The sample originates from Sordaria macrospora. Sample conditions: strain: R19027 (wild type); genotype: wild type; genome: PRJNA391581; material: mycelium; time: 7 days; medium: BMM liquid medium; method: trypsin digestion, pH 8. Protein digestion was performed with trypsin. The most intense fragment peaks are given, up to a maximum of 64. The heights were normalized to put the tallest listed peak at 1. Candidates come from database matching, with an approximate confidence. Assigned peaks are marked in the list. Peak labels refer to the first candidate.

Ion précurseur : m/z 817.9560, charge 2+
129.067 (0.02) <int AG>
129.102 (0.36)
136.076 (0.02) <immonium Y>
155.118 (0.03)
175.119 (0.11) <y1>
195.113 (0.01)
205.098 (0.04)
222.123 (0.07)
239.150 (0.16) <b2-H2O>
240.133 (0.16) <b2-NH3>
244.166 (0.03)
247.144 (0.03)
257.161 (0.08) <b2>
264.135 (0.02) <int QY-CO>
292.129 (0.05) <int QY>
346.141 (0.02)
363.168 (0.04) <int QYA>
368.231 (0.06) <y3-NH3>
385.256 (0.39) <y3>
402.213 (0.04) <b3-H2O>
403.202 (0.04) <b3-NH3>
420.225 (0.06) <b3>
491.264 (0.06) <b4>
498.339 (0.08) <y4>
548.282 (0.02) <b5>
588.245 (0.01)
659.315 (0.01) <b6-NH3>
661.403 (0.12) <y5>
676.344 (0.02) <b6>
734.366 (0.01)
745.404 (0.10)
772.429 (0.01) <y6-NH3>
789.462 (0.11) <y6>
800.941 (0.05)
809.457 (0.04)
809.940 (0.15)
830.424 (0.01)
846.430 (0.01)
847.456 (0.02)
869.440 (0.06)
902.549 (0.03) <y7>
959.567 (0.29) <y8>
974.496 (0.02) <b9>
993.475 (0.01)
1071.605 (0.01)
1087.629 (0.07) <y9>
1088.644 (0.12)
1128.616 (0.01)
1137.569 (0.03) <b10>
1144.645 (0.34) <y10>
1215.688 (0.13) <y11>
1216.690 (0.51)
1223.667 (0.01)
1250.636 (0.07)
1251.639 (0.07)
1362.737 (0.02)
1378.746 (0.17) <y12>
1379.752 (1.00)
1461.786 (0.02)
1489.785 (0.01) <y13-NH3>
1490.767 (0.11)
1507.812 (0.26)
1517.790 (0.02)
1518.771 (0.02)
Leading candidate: KQYAGQGLQYLPLR
ID confidence: very strong, 99%
Runners-up: none in contention
Formula: C75H119N21O20
Matched intensity: 45%
Protein match: MGS-like domain-containing protein (SMACR_05730, A0A8S8ZBR0)
Residues: 193-206
Taxon: Sordaria macrospora
Measured neutral mass: 1633.897 Da